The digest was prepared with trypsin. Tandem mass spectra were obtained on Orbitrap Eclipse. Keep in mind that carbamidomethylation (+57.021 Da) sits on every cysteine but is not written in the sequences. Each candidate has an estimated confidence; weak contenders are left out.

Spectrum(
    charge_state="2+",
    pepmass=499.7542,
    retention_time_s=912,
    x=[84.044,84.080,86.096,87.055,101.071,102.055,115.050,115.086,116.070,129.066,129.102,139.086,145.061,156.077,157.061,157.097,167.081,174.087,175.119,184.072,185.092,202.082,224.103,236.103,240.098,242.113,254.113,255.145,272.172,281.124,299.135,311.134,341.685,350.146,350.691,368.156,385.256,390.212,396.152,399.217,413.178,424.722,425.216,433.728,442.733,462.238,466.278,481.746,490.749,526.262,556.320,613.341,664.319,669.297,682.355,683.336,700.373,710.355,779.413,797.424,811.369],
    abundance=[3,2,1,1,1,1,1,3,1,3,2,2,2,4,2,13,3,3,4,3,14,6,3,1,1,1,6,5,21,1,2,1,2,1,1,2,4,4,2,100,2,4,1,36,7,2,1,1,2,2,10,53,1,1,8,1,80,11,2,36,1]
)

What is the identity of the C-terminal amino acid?
Arginine, symbol R.

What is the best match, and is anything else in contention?
1. GGSPSGGNIPR, probability 99%

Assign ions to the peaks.
86.096 is L/I immonium; 87.055 is a2; 115.050 is b2; 145.061 is internal-GS; 157.097 is internal-SP-CO; 167.081 is internal-SP-H2O; 174.087 is a3; 175.119 is y1; 184.072 is b3-H2O; 185.092 is internal-SP; 202.082 is b3; 224.103 is internal-GSP-H2O; 242.113 is internal-GSP; 255.145 is y2-NH3; 272.172 is y2; 281.124 is b4-H2O; 299.135 is b4; 341.685 is y7-H2O(2+); 350.691 is y7(2+); 368.156 is b5-H2O; 385.256 is y3; 390.212 is y8-H2O(2+); 399.217 is y8(2+); 413.178 is internal-PSGGN; 433.728 is y9-H2O(2+); 442.733 is y9(2+); 462.238 is y10-H2O(2+); 490.749 is precursor-H2O(2+); 526.262 is internal-PSGGNI; 556.320 is y5; 613.341 is y6; 700.373 is y7; 779.413 is y8-H2O; 797.424 is y8

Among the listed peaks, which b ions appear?
b2, b3 and b4.

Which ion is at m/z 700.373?
m/z 700.373 is due to y7, that is, the last 7 residues (SGGNIPR), charge 1+.

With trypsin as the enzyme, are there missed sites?
The peptide contains none.

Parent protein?
Protein Ycf2 (ycf2, D5MAH4, Pisum sativum), residues 961 to 971; it is shared, with other genes numbering 2.